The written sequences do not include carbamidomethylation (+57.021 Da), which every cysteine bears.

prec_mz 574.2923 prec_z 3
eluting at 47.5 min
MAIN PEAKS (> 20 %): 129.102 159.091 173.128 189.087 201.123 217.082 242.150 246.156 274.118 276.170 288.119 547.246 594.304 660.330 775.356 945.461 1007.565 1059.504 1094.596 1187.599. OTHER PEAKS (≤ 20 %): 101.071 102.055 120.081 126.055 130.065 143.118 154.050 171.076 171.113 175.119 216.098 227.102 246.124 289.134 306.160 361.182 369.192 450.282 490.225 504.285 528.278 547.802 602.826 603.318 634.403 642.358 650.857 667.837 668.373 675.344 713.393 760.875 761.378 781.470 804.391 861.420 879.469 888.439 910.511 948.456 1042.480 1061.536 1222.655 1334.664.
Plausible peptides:
1. ISWFKNGLDLGEDAR	firm
Mods: none
Backbone bonds with an ion: 14 of 14
From protein: Myosin-binding protein C, cardiac-type (MYBPC3, Q14896)
Location: 1212-1226
Species: Homo sapiens
Measured neutral mass: 1719.855 Da
Order not shown by the fragments: none
Assigned peaks: imm. E at 102.055, imm. F at 120.081, internal GL-CO at 143.118, imm. W at 159.091, internal GL at 171.113, a2 at 173.128, y1 at 175.119, b2 at 201.123, internal SW-CO at 246.124, y2 at 246.156, internal SW at 274.118, internal FK at 276.170, y3 at 361.182, b3-H2O at 369.192, y4 at 490.225, y5 at 547.246, y11++ at 594.304, y6 at 660.330, y12++ at 667.837, y13++ at 760.875, y13++ M+1 at 761.378, y7 at 775.356, y14++ at 804.391, y8 at 888.439, y9 at 945.461, y10-NH3 at 1042.480, y10 at 1059.504, b9 at 1061.536, y11 at 1187.599, y12 at 1334.664
Probable co-eluting peptide: SEAVLQSPEFAIFRK, charge 3, m/z 574.65; its peaks: b2 at 217.082, b3 at 288.119, y3 at 450.282, y5 at 634.403, y6 at 781.470, y7 at 910.511, y8 at 1007.565, y9 at 1094.596, y10 at 1222.655

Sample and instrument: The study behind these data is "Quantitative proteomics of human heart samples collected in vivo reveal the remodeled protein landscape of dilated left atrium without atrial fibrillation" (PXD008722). Taxonomy: Homo sapiens. Sample details: material: right atrium biopsy; clinical group: mitral valve regurgitation; fraction: 5. Digestion enzyme: trypsin. Fragment spectra were generated by HCD and measured on Q Exactive.